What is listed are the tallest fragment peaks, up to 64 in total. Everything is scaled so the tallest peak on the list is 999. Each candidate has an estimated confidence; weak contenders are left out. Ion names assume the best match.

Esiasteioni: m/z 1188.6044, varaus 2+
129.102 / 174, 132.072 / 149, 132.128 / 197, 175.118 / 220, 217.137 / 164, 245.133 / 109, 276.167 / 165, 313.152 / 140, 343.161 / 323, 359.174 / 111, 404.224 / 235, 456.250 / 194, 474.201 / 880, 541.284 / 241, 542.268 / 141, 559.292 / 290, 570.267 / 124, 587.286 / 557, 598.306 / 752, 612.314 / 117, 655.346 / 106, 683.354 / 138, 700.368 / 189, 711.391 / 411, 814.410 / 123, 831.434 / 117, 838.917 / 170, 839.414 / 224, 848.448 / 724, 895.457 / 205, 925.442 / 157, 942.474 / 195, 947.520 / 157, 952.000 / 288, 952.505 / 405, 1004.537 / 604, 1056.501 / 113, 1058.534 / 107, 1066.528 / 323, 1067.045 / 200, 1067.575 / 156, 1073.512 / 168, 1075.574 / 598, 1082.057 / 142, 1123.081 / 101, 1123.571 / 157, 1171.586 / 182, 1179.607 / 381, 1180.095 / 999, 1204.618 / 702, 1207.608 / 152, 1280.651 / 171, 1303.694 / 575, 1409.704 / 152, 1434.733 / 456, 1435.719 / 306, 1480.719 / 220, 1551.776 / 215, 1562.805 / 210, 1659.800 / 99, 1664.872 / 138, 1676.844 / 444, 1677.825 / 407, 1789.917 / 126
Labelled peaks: 175.118 -> y1+ +R, 276.167 -> y2+ +T, 404.224 -> y3+ +Q, 541.284 -> y4+ +H, 598.306 -> y5+ +G, 711.391 -> y6+ +L, 848.448 -> y7+ +H, 947.520 -> y8+ +V, 1004.537 -> y9+ +G, 1075.574 -> y10+ +A, 1204.618 -> y11+ +E, 1303.694 -> y12+ +V, 1434.733 -> y13+ +M, 1562.805 -> y14+ +Q, 1676.844 -> y15+ +N, 838.917 -> y15++, 1789.917 -> y16+ +I, 895.457 -> y16++, 952.000 -> y17++ +L, 1066.528 -> y19++ +ND, 1123.081 -> y20++ +I, 245.133 -> b2+ +MI, 359.174 -> b3+ +N, 474.201 -> b4+ +D, 587.286 -> b5+ +L, 700.368 -> b6+ +I, 814.410 -> b7+ +N, 942.474 -> b8+ +Q, 1073.512 -> b9+ +M, 831.434 -> y7-NH3+, 1058.534 -> y10-NH3+, 1659.800 -> y15-NH3+, 570.267 -> b5-NH3+, 683.354 -> b6-NH3+, 925.442 -> b8-NH3+, 1056.501 -> b9-NH3+, 217.137 -> a2+, 559.292 -> a5+, 1179.607 -> p-H2O++, 1180.095 -> p-NH3++, 343.161 -> int. IND, 839.414 -> y15++ isotope, 952.505 -> y17++ isotope
Top hit: MINDLINQMVEAGVHLGHQTR
Confidence in the match: very high
Other possibilities: none close
Modifications: none; Theoretical neutral mass: 2375.1838 Da; Error: +4.4 ppm; Cleavages seen: 20 of 20; Organism: Akkermansia muciniphila; Measured neutral mass: 2375.194 Da; Residues whose order the peaks leave open: none

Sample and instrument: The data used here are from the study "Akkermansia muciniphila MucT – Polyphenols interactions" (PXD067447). The sample analysed here came from Akkermansia muciniphila ATCC BAA-835. enzyme=trypsin. MS instrument: Orbitrap Exploris 480 | fragmentation: HCD.